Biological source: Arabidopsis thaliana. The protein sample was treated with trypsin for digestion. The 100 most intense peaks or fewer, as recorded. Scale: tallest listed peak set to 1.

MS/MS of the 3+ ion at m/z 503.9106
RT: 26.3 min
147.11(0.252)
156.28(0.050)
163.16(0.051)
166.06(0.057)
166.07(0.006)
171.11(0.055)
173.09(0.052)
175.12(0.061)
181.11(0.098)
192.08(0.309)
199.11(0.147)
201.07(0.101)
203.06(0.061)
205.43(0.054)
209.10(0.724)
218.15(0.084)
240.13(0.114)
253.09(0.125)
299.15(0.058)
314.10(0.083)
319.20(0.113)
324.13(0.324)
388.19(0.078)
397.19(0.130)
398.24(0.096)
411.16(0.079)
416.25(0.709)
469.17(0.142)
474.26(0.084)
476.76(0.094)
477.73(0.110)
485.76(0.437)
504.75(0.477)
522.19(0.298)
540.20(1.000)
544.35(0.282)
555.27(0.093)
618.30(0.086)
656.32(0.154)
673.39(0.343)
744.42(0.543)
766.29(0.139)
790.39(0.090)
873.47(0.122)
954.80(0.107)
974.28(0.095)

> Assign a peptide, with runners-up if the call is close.
#1 AHDSEPEAEKPTAK (0.99)

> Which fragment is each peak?
540.20: b5, 209.10: b2, 416.25: y4, 744.42: y7, 485.76: y9²⁺, 673.39: y6, 324.13: b3, 522.19: b5-H2O, 544.35: y5, 147.11: y1, 199.11: int(PT), 469.17: int(HDSE), 766.29: b7, 253.09: int(HD), 873.47: y8, 319.20: y3, 181.11: a2, 398.24: y4-H2O, 476.76: y9-H2O²⁺, 218.15: y2, 411.16: b4, 203.06: int(DS), 171.11: int(PT-CO), 173.09: int(TA)

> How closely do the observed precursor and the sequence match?
Against the calculated m/z of 503.9108, the error is -0.5 ppm.

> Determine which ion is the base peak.
m/z 540.20 is b5: the first 5 residues (AHDSE), charge 1+.

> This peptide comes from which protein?
Eukaryotic translation initiation factor 5B (AT9943_LOCUS5686, A0A7G2E3E1), residues 638 to 651 (other genes whose proteins hold it: 4).